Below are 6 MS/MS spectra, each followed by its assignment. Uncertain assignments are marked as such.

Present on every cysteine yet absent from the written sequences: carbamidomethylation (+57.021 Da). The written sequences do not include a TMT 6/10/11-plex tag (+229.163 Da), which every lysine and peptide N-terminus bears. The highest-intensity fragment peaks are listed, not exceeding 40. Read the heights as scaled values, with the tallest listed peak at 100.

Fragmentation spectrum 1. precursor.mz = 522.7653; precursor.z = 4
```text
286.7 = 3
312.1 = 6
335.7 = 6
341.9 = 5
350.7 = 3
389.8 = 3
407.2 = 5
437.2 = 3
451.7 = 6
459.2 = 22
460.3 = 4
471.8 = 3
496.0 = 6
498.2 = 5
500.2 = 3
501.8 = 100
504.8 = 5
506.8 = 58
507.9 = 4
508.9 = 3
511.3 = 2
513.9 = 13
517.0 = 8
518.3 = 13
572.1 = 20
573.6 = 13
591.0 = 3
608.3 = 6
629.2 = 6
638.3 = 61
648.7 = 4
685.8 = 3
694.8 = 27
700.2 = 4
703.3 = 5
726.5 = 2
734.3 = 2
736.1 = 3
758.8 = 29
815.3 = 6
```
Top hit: MM(+15.99)LDHCLELQLFHR
ID confidence: 0.60
Alternatives: M(+15.99)MLDHCLELQLFHR [0.40]
Fragment annotation under the best match:
```text
286.7 = 3 none
312.1 = 6 y2
335.7 = 6 none
341.9 = 5 none
350.7 = 3 none
389.8 = 3 none
407.2 = 5 none
437.2 = 3 none
451.7 = 6 none
459.2 = 22 y3
460.3 = 4 y3 iso1
471.8 = 3 y7++
496.0 = 6 none
498.2 = 5 none
500.2 = 3 none
501.8 = 100 none
504.8 = 5 none
506.8 = 58 none
507.9 = 4 none
508.9 = 3 none
511.3 = 2 none
513.9 = 13 none
517.0 = 8 none
518.3 = 13 parent-H2O++++
572.1 = 20 y4
573.6 = 13 b7++
591.0 = 3 none
608.3 = 6 y9++
629.2 = 6 none
638.3 = 61 b8++
648.7 = 4 none
685.8 = 3 none
694.8 = 27 b9++
700.2 = 4 y5
703.3 = 5 none
726.5 = 2 none
734.3 = 2 y11++
736.1 = 3 b4
758.8 = 29 b10++
815.3 = 6 b11++
```

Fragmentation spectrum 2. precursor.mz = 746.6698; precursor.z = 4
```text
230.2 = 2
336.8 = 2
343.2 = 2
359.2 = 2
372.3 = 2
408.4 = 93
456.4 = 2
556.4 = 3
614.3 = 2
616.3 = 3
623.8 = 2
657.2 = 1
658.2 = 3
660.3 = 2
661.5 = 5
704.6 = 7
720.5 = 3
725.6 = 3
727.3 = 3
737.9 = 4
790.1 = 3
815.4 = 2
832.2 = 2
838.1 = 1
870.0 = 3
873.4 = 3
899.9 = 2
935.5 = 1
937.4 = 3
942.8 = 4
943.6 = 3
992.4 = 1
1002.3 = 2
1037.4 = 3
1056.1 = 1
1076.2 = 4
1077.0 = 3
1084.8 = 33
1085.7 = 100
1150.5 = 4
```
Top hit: KLDPAQSASRENLLEEQGSIALR
ID confidence: 0.99
PTMs: only the fixed ones; Cleavages seen: 6 of 22; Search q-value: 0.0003
Fragment annotation:
```text
230.2 = 2 none
336.8 = 2 none
343.2 = 2 none
359.2 = 2 y3
372.3 = 2 none
408.4 = 93 b3++
456.4 = 2 none
556.4 = 3 b6++
614.3 = 2 none
616.3 = 3 y6
623.8 = 2 none
657.2 = 1 none
658.2 = 3 none
660.3 = 2 none
661.5 = 5 none
704.6 = 7 none
720.5 = 3 none
725.6 = 3 none
727.3 = 3 none
737.9 = 4 none
790.1 = 3 none
815.4 = 2 b3
832.2 = 2 none
838.1 = 1 none
870.0 = 3 none
873.4 = 3 y8
899.9 = 2 none
935.5 = 1 none
937.4 = 3 none
942.8 = 4 none
943.6 = 3 none
992.4 = 1 none
1002.3 = 2 y9
1037.4 = 3 none
1056.1 = 1 none
1076.2 = 4 none
1077.0 = 3 none
1084.8 = 33 y20++
1085.7 = 100 none
1150.5 = 4 none
```

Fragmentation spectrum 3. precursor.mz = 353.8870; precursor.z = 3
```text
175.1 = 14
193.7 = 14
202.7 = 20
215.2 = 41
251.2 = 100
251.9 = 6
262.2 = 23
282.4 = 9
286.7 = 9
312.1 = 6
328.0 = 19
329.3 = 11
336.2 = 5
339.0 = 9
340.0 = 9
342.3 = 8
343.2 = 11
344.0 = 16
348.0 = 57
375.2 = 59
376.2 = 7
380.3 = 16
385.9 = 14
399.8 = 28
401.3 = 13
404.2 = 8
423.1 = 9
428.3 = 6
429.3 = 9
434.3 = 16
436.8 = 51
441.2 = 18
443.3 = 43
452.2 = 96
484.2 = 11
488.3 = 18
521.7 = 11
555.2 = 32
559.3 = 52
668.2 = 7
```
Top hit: RDALLSR
ID confidence: 0.99
PTMs: only the fixed ones; Cleavages seen: 6 of 6; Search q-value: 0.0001
Fragment annotation:
```text
175.1 = 14 y1
193.7 = 14 b1++
202.7 = 20 none
215.2 = 41 none
251.2 = 100 b2++
251.9 = 6 none
262.2 = 23 y2
282.4 = 9 none
286.7 = 9 b3++
312.1 = 6 none
328.0 = 19 none
329.3 = 11 none
336.2 = 5 none
339.0 = 9 none
340.0 = 9 none
342.3 = 8 none
343.2 = 11 b4++
344.0 = 16 none
348.0 = 57 parent-H2O+++
375.2 = 59 y3
376.2 = 7 y3 iso1
380.3 = 16 none
385.9 = 14 none
399.8 = 28 b5++
401.3 = 13 none
404.2 = 8 none
423.1 = 9 none
428.3 = 6 none
429.3 = 9 none
434.3 = 16 b6-H2O++
436.8 = 51 none
441.2 = 18 none
443.3 = 43 b6++
452.2 = 96 none
484.2 = 11 none
488.3 = 18 y4
521.7 = 11 none
555.2 = 32 none
559.3 = 52 y5
668.2 = 7 none
```

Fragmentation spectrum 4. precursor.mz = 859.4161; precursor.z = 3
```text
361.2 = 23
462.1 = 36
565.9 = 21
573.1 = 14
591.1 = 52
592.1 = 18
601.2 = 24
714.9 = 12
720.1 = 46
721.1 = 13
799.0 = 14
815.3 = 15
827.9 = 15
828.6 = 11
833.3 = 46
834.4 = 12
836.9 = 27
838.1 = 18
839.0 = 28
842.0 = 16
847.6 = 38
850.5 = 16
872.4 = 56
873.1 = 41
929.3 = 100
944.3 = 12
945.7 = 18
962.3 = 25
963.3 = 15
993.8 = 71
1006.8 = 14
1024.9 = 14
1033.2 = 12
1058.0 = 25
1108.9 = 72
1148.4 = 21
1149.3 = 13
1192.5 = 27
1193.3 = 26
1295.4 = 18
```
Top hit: VASNPYTWFTM(+15.99)EALEETWR
ID confidence: 0.99
PTMs: oxidation on M11; Cleavages seen: 11 of 18; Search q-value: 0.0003
Fragment annotation:
```text
361.2 = 23 y2
462.1 = 36 y3
565.9 = 21 none
573.1 = 14 none
591.1 = 52 y4
592.1 = 18 y4 iso1
601.2 = 24 b4
714.9 = 12 y11++
720.1 = 46 y5
721.1 = 13 y5 iso1
799.0 = 14 none
815.3 = 15 y6-H2O
827.9 = 15 b12-H2O++
828.6 = 11 none
833.3 = 46 y6
834.4 = 12 y6 iso1
836.9 = 27 b12++
838.1 = 18 none
839.0 = 28 none
842.0 = 16 none
847.6 = 38 none
850.5 = 16 none
872.4 = 56 b13++
873.1 = 41 none
929.3 = 100 b14++
944.3 = 12 b7-H2O
945.7 = 18 none
962.3 = 25 b7
963.3 = 15 b7 iso1
993.8 = 71 b15++
1006.8 = 14 none
1024.9 = 14 none
1033.2 = 12 y8
1058.0 = 25 b16++
1108.9 = 72 b17++
1148.4 = 21 b8
1149.3 = 13 b8 iso1
1192.5 = 27 b18-H2O++
1193.3 = 26 none
1295.4 = 18 b9
```

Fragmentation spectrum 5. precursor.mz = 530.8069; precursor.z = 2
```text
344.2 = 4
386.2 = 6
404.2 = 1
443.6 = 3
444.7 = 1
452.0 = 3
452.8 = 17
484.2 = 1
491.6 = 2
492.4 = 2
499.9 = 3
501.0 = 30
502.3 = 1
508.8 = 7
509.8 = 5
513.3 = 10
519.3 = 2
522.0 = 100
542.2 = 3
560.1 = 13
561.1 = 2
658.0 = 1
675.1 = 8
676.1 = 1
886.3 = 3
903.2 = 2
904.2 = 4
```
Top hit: RDTINGR
ID confidence: 0.70
Alternatives: RDSLNAR [0.15]
Fragment annotation under the best match:
```text
344.2 = 4 none
386.2 = 6 b1
404.2 = 1 none
443.6 = 3 b6++
444.7 = 1 none
452.0 = 3 none
452.8 = 17 none
484.2 = 1 none
491.6 = 2 none
492.4 = 2 none
499.9 = 3 none
501.0 = 30 b2
502.3 = 1 none
508.8 = 7 none
509.8 = 5 none
513.3 = 10 none
519.3 = 2 none
522.0 = 100 parent-H2O++
542.2 = 3 y5-H2O
560.1 = 13 y5
561.1 = 2 y5 iso1
658.0 = 1 none
675.1 = 8 y6
676.1 = 1 y6 iso1
886.3 = 3 b6
903.2 = 2 none
904.2 = 4 none
```

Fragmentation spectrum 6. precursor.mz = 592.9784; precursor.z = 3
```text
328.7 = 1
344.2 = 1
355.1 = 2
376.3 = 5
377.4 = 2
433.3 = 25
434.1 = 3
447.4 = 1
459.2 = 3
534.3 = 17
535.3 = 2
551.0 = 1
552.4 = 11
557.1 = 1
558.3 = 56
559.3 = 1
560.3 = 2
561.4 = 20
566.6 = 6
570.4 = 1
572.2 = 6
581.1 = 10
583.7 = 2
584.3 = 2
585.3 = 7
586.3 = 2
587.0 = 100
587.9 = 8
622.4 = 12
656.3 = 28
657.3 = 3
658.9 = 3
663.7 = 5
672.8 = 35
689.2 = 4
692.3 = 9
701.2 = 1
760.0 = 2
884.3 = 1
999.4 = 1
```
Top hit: QQVAPMDDETGK
ID confidence: 0.99
PTMs: only the fixed ones; Cleavages seen: 6 of 11; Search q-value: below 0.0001
Fragment annotation:
```text
328.7 = 1 none
344.2 = 1 none
355.1 = 2 none
376.3 = 5 y1
377.4 = 2 y1 iso1
433.3 = 25 y2
434.1 = 3 y2 iso1
447.4 = 1 none
459.2 = 3 none
534.3 = 17 y3
535.3 = 2 y3 iso1
551.0 = 1 none
552.4 = 11 y8-H2O++
557.1 = 1 none
558.3 = 56 b8++
559.3 = 1 none
560.3 = 2 none
561.4 = 20 y8++
566.6 = 6 none
570.4 = 1 none
572.2 = 6 none
581.1 = 10 none
583.7 = 2 none
584.3 = 2 none
585.3 = 7 b3
586.3 = 2 b3 iso1
587.0 = 100 parent-H2O+++
587.9 = 8 none
622.4 = 12 b9++
656.3 = 28 b4
657.3 = 3 b4 iso1
658.9 = 3 none
663.7 = 5 none
672.8 = 35 b10++
689.2 = 4 none
692.3 = 9 b11-H2O++
701.2 = 1 none
760.0 = 2 none
884.3 = 1 none
999.4 = 1 none
```

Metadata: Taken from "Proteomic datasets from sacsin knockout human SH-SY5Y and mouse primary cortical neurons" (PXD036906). The biological material was derived from Mus musculus. The study asks how loss of sacsin, the protein mutated in the inherited cerebellar ataxia ARSACS, causes cellular deficits. Sacsin knockout and wild type human SH-SY5Y cells and mouse primary cortical neurons were profiled by proteome, phosphoproteome, kinome and surfaceome analyses. The single run here is a TMT-multiplexed primary neuron proteome search result that combines both genotypes. Digested with trypsin. Fragmentation method: CID. Fragment masses are of low resolution, good to about 0.5 m/z.